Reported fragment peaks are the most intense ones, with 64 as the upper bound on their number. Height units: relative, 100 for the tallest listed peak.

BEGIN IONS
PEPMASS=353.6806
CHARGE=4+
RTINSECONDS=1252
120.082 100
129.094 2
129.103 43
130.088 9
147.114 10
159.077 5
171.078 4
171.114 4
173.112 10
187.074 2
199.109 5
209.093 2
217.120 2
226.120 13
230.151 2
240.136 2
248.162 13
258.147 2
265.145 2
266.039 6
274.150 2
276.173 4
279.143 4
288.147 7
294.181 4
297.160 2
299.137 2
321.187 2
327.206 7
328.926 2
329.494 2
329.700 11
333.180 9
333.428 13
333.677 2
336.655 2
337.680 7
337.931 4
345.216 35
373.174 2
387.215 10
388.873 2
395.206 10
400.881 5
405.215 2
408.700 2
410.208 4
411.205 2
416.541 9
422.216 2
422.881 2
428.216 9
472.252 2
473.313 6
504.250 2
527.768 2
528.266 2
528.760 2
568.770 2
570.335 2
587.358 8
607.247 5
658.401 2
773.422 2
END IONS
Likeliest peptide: FKESM[Oxidation]DANKPTK (99%)
PTMs: oxidation on M5 | Chemical formula: C60H98N16O21S | Calculated mass: 1410.6813 Da | Precursor error: +8.5 ppm | Source protein: Growth arrest-specific protein 2 (GAS2, O43903) | Location: 78-89
Assignments:
* 120.082 = F immonium
* 129.103 = y1-H2O
* 345.216 = y3
* 248.162 = y2
* 329.700 = y6++
* 147.114 = y1
* 173.112 = y3++
* 387.215 = y7++
* 130.088 = y1-NH3
* 587.358 = y5
* 327.206 = y3-H2O
* 337.680 = parent-CH4SO++++
* 473.313 = y4
* 159.077 = int. DA-CO
* 199.109 = int. PT
* 171.114 = int. PT-CO
* 337.931 = parent-CH4SO++++ M+1
* 276.173 = b2
* 294.181 = y5++
* 321.187 = y6-NH3++
* 773.422 = y7
* 472.252 = y9-CH4SO++
* 568.770 = y10++
* 422.216 = y11+++
* 187.074 = int. DA
* 240.136 = int. KE-H2O
* 258.147 = int. KE
* 570.335 = y5-NH3
* 504.250 = y9++
* 230.151 = y2-H2O
* 405.215 = b3

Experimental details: Origin (species): Homo sapiens. Digestion: trypsin. Fragmentation by HCD.